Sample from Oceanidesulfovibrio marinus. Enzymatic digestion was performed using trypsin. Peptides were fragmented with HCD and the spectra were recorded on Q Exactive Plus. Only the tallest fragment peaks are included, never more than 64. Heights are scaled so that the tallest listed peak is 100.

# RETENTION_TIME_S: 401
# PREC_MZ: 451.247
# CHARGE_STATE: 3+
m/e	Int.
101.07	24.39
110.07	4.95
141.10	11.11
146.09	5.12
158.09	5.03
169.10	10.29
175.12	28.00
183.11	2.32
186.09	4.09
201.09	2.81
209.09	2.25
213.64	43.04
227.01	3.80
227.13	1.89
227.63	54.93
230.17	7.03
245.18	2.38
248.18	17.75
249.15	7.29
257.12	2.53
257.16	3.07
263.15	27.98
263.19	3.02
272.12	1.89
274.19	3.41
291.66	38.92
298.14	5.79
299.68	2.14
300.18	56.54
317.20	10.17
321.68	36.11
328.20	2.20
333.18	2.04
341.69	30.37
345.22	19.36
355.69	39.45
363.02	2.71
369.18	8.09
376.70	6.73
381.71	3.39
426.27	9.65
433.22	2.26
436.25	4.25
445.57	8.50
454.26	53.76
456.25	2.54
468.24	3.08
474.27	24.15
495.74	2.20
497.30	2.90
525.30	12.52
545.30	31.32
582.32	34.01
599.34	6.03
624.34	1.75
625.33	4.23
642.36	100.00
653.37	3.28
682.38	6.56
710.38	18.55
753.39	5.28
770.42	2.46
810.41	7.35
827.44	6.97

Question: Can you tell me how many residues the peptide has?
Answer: 11 residues in total.

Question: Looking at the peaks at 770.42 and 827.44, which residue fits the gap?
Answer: With a residue mass of 57.02, glycine (G) matches the gap of 57.02.

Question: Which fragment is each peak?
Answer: 175.12 y1; 274.19 y2; 345.22 y3; 474.27 y4; 545.30 y5; 642.36 y6; 321.68 y6²⁺; 770.42 y7; 827.44 y8; 317.20 b1; 454.26 b2; 227.63 b2²⁺; 525.30 b3; 263.15 b3²⁺; 582.32 b4; 291.66 b4²⁺; 710.38 b5; 355.69 b5²⁺; 158.09 y1-NH3; 257.16 y2-NH3; 328.20 y3-NH3; 456.25 y4-H2O; 624.34 y6-H2O; 625.33 y6-NH3; 753.39 y7-NH3; 376.70 y7-H2O²⁺; 810.41 y8-NH3; 436.25 b2-H2O; 495.74 b8-NH3²⁺; 426.27 a2; 497.30 a3; 682.38 a5; 445.57 precursor-NH3³⁺; 141.10 int(PA-CO); 169.10 int(PA); 186.09 int(GQ); 201.09 int(AE); 257.12 int(AGQ); 272.12 int(AEA); 298.14 int(PAE); 369.18 int(PAEA); 468.24 int(PAEAV); 101.07 imm(Q); 110.07 imm(H); 230.17 whole tag

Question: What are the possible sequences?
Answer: [TMT6plex]-SHAGQPAEAVR (99%)

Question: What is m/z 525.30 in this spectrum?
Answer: The peak at m/z 525.30 is the ion b3, which here means the first 3 residues (SHA), charge 1+.

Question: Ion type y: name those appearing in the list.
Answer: y1, y2, y3, y4, y5, y6, y7 and y8.

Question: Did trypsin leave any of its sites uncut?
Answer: The peptide contains none.